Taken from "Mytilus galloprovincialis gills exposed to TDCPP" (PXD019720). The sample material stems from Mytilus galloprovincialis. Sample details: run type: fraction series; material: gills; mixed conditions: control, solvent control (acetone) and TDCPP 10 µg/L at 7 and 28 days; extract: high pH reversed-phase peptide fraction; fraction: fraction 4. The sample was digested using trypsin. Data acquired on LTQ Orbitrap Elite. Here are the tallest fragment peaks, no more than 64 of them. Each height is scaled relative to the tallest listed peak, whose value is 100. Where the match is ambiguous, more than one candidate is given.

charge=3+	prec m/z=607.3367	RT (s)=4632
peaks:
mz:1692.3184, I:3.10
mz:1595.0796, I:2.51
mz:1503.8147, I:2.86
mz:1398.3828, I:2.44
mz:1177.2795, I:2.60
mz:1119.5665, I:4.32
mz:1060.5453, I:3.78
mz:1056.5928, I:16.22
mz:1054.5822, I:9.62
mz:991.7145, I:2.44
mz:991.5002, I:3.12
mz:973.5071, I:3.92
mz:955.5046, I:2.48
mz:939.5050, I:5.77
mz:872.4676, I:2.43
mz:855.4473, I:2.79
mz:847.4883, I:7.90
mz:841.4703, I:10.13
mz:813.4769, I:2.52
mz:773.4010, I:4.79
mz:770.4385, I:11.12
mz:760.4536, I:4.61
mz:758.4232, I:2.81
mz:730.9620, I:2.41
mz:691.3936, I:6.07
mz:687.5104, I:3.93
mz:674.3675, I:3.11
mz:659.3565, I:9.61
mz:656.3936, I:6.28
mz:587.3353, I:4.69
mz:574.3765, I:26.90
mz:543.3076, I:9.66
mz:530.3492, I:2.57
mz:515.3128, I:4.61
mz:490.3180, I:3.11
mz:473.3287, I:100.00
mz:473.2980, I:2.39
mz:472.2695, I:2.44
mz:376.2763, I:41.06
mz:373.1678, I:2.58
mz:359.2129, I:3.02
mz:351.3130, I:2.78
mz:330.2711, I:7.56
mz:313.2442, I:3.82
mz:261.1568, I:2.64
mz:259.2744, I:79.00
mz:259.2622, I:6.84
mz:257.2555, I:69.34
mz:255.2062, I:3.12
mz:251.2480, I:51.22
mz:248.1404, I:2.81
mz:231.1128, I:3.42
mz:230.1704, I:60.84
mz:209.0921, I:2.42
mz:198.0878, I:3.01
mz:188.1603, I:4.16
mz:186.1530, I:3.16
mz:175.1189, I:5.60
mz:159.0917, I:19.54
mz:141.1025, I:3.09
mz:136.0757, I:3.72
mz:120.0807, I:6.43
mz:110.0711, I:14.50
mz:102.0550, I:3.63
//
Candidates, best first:
1. VGEDK[TMT6plex]NTSWTPK[TMT6plex] (confidence 99%)
Modifications: a TMT 6/10/11-plex tag on K5 and a TMT 6/10/11-plex tag on K12
Monoisotopic mass: 1818.9882 Da
Mass error: +0.1 ppm
Share of listed intensity explained: 42%
Bond coverage: 7 of 11
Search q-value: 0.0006
Protein match: Peptidase S9 prolyl oligopeptidase catalytic domain-containing protein (MGAL_10B015436, A0A8B6CZV8)
Organism: Mytilus galloprovincialis
Ions assigned: 473.3287 y_2; 230.1704 whole tag; 376.2763 y_1; 574.3765 y_3; 159.0917 W immonium; 659.3565 int(GEDK[TMT6plex]); 847.4883 y_5; 587.3353 int(DK[TMT6plex]N); 760.4536 y_4; 973.5071 b_7; 1060.5453 b_8; 102.0550 E immonium; 758.4232 b_5; 855.4473 b_6-NH3; 955.5046 b_7-H2O; 872.4676 b_6